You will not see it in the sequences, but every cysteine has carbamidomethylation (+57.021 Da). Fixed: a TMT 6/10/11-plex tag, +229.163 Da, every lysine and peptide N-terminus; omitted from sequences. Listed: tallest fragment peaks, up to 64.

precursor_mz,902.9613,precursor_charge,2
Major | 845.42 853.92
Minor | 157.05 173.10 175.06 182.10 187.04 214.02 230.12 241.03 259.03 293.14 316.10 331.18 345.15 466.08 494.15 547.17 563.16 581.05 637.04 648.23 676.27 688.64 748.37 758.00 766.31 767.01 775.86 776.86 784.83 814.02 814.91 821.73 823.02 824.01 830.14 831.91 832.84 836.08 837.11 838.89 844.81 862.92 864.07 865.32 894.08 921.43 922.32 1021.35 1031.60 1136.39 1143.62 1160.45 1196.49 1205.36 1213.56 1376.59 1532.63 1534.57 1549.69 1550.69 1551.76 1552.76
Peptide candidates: no peptide assigned
Precursor neutral mass: 1803.908 Da

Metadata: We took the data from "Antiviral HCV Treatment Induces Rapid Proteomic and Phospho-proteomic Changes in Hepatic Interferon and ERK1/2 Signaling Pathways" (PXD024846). Organism: Homo sapiens. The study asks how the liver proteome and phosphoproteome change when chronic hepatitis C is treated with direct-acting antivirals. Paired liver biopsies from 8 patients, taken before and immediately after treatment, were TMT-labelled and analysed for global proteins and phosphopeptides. The sample: material: liver biopsy; clinical group: chronic hepatitis C virus infection; treatment: before and after direct-acting antiviral therapy mixed in TMT plex. Which instrument? Orbitrap Fusion. Fragment masses are of low resolution, good to about 0.5 m/z.